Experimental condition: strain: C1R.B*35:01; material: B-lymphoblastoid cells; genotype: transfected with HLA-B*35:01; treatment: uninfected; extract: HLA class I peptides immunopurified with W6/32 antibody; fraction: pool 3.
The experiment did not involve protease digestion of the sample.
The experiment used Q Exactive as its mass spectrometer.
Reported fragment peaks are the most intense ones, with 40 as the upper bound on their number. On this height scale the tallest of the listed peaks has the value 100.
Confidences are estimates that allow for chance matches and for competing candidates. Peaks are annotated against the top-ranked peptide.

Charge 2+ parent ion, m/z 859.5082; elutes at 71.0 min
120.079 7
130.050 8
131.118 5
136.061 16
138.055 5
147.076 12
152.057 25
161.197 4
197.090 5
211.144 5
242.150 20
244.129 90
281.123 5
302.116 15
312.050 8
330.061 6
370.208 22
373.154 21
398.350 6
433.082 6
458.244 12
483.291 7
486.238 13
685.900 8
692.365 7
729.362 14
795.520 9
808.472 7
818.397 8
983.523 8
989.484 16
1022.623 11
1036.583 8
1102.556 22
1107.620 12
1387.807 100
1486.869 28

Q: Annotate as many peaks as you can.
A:
1036.583	y10
1107.620	y11 +A
242.150	b2 +LQ
370.208	b3 +Q
483.291	b4 +L
795.520	b7 +KAL
1022.623	b9 +LN
1387.807	b12 +HLD
1486.869	b13 +V
685.900	b12-NH3^2

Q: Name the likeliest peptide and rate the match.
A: LQQLKALLNHLDVGVG
Certainty: 0.99
Alternative assignments: nothing close

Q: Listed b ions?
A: b2, b3, b4, b7, b9, b12 and b13.